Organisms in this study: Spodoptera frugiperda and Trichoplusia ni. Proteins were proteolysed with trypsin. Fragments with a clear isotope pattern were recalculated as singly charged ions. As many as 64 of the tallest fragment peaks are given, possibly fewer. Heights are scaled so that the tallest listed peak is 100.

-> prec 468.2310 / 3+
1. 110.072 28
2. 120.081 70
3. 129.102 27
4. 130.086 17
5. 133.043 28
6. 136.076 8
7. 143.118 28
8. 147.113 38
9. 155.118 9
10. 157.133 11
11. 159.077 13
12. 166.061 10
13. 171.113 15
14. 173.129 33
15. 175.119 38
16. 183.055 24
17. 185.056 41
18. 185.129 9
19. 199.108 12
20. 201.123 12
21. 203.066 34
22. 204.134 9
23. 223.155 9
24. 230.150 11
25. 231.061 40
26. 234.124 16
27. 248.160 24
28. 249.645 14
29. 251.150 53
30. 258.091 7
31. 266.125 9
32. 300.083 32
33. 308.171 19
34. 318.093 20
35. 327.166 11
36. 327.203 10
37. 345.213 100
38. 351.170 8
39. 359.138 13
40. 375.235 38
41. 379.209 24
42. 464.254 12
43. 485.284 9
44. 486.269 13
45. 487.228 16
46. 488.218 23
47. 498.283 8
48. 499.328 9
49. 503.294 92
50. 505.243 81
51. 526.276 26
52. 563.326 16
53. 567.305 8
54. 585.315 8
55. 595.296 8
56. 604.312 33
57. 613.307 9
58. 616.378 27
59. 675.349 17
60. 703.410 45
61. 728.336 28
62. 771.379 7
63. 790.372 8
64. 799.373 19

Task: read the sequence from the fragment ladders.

A neutral mass of 1401.671 Da follows from the precursor at m/z 468.2310 with charge 3+.

Start at 19.018 (water plus a proton) and follow the y series from the C-terminus:
y1 147.113: +128.095 = K
y2 248.160: +101.047 = T
y3 345.213: +97.053 = P
y4 505.243: +160.030 = C(+57.02)
y5 604.312: +99.069 = V
y6 675.349: +71.037 = A
y7 790.372: +115.023 = D
Step from the final y ion to the whole peptide (MH+): 612.31 = unidentified residues

The b-ion series, read from the N-terminus, with a start of 1.007 (one proton):
b2 251.150: +250.143 = possibly H + L/I (order not shown)
b3 308.171: +57.021 = G
b4 379.209: +71.038 = A
b5 526.276: +147.067 = F
b6 613.307: +87.031 = S
b7 728.336: +115.029 = D
b8 799.373: +71.037 = A

That gives <250.143>GAFSDAVC[Carbamidomethyl]PTK; these steps do not settle the rest.

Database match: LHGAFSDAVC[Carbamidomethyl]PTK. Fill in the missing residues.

- LH: calculated 250.143, observed 250.143
Whole peptide: calculated 1401.671 Da, measured 1401.671.

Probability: 0.99
Fragment ions:
y3	345.213
y4	505.243
immonium F	120.081
b2	251.150
SD-H2O internal	185.056
y1	147.113
SD internal	203.066
y5	604.312
AV-CO internal	143.118
immonium H	110.072
immonium C(cam)	133.043
b7	728.336
y1-H2O	129.102
b5	526.276
y2	248.160
b4	379.209
y4-NH3	488.218
b8	799.373
b3	308.171
y6	675.349
y1-NH3	130.086
y4-H2O	487.228
AV internal	171.113
C[Carbamidomethyl]PT internal	359.138
PT internal	199.108
y2-H2O	230.150
y3-H2O	327.203
a2	223.155
b6	613.307
HGA internal	266.125
a6	585.315
y7	790.372
b6-H2O	595.296
a5	498.283
a8	771.379
C[Carbamidomethyl]P internal	258.091